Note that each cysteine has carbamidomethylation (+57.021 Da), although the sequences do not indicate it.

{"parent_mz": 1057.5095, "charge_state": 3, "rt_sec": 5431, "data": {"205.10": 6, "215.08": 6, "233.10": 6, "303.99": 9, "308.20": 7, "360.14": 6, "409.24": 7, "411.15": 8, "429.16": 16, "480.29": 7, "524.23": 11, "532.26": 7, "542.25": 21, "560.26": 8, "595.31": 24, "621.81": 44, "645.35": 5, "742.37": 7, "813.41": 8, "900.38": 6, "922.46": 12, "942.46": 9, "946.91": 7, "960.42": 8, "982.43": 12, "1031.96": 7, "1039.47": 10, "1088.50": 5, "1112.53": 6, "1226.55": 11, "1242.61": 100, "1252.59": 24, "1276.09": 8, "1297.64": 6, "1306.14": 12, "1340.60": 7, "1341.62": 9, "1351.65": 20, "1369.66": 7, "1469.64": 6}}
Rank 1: ETESIPPVTMDLASAEGTVPPTDQEMTPVK [weak, 60%]
Measured neutral mass: 3169.507 Da
Fragment assignments: [(1242.61, "y11"), (621.81, "y11++"), (542.25, "b5-H2O"), (429.16, "b4-H2O"), (1306.14, "y25++"), (560.26, "b5"), (308.20, "int. IPP"), (532.26, "a5"), (215.08, "int. TM-H2O"), (360.14, "b3"), (205.10, "int. TM-CO"), (233.10, "int. TM")]

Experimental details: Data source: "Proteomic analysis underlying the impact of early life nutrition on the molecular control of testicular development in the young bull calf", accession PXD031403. Organism(s): Bos taurus. Recorded for this sample: material: testes parenchyma. Peptides were produced with trypsin as the protease. Instrument: Q Exactive; fragmentation: HCD.